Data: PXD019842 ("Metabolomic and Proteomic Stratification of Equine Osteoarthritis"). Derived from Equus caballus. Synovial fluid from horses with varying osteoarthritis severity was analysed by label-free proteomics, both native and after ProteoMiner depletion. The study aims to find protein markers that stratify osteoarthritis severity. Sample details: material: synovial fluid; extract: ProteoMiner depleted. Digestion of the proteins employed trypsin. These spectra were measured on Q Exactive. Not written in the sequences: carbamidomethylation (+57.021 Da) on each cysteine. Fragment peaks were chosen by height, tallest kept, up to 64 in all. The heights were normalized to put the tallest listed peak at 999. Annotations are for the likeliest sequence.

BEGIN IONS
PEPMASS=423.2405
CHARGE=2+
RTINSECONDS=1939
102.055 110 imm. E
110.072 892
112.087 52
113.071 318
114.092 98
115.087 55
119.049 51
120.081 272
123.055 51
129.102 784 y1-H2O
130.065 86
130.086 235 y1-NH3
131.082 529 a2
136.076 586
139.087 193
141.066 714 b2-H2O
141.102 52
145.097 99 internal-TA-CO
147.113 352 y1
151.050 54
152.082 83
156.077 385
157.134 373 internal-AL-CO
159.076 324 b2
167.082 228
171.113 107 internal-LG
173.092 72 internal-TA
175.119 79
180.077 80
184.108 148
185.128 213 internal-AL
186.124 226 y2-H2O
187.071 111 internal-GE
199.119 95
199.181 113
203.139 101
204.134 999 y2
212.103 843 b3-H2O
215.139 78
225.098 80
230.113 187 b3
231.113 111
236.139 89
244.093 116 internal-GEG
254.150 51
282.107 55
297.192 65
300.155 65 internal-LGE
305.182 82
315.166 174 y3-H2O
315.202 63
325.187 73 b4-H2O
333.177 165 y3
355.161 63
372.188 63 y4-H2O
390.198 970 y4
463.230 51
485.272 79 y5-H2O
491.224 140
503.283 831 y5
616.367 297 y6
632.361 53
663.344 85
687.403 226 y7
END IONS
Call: GTALLGEGK, almost certain
Mods: none | Mass error: +1.2 ppm | Intensity explained: 65% | Bonds covered: 7 of 8 | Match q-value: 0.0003 | Protein match: Apolipoprotein B (APOB, A0A3Q2HRX3) | Location: 3001-3009 | Species: Equus caballus | Neutral mass: 844.466 Da | Order taken from the database: G1-T2